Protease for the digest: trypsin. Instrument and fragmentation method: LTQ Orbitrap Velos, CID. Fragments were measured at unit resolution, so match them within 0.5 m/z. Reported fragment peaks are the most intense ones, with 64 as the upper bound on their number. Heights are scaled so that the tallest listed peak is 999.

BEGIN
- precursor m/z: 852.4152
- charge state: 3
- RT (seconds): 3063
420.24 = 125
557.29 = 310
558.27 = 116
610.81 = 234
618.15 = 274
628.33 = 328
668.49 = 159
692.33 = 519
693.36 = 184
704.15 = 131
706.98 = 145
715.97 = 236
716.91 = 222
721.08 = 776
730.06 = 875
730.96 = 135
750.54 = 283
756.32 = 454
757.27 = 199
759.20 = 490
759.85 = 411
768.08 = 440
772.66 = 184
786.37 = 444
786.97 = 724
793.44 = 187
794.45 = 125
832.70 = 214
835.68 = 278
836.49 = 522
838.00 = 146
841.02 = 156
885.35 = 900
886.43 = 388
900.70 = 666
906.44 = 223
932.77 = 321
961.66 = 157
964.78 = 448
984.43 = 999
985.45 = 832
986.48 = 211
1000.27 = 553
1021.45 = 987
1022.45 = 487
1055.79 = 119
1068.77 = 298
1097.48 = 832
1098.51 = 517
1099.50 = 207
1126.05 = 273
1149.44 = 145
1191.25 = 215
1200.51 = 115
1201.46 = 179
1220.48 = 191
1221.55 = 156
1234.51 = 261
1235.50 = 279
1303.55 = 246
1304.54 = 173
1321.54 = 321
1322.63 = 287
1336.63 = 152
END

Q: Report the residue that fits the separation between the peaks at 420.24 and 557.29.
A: The residue mass of histidine (H) is 137.06, which matches the gap of 137.05.

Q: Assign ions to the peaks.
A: 420.24: y3, 557.29: y4, 558.27: y4 M+1, 618.15: y10^2, 628.33: y5, 668.49: y11^2, 692.33: b4, 693.36: b4 M+1, 704.15: y12^2 or y18^3, 730.06: b11^2, 756.32: y6, 757.27: y6 M+1, 768.08: y13^2, 786.37: b12^2, 793.44: b5, 794.45: b5 M+1, 885.35: y7, 886.43: y7 M+1, 900.70: b14^2, 906.44: b6, 932.77: y16^2, 964.78: b15^2, 984.43: y8, 1000.27: b16^2, 1021.45: b7, 1022.45: b7 M+1, 1055.79: y18^2, 1068.77: b17^2, 1097.48: y9, 1098.51: y9 M+1, 1149.44: b8, 1191.25: b19^2, 1220.48: b9, 1221.55: b9 M+1, 1234.51: y10, 1303.55: b10-18, 1304.54: b10-18 M+1, 1321.54: b10, 1322.63: b10 M+1

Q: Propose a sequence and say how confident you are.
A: (+229.16)-ESMDTIDQATHLVEQAHNMR
Probability correct: 99%